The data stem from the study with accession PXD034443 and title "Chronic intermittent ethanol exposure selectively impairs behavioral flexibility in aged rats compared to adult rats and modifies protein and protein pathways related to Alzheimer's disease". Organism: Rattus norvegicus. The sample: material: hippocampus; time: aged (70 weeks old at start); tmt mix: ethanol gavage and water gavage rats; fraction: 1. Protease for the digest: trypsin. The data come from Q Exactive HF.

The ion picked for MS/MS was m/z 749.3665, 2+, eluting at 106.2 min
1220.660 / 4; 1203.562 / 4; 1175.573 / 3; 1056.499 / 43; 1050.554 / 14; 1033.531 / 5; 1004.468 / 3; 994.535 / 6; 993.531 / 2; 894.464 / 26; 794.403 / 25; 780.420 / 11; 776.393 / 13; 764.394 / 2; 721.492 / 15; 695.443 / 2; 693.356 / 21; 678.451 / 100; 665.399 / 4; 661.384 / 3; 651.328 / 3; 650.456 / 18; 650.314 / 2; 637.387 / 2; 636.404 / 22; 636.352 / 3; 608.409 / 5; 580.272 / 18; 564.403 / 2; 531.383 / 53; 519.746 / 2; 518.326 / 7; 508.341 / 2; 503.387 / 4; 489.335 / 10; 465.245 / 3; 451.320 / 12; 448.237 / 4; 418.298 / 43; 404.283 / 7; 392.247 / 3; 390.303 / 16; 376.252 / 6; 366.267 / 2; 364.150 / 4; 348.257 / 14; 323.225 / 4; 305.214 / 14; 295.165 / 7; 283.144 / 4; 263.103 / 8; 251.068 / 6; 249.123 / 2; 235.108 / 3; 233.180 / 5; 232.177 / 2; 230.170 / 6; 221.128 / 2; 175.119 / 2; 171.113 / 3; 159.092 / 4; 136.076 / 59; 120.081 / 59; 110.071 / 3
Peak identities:
120.081	imm F
136.076	imm Y
295.165	y2
305.214	cleaved tag
364.150	int. TFD
465.245	b1
580.272	b2
693.356	b3
776.393	b4-H2O
794.403	b4
1056.499	b6
1175.573	a7
1203.562	b7
Proposed sequence: (tmtpro)-C(cam)DLTFDFYL (near certain, 98%)
Calculated monoisotopic mass: 1496.7182 Da | Mass error: +0.2 ppm | Matched intensity: 35% | Backbone bonds with an ion: 6 of 8 | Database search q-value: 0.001 | Organism: Rattus norvegicus | Measured neutral mass: 1496.718 Da | Order taken from the database: F5-D6, Y8-L9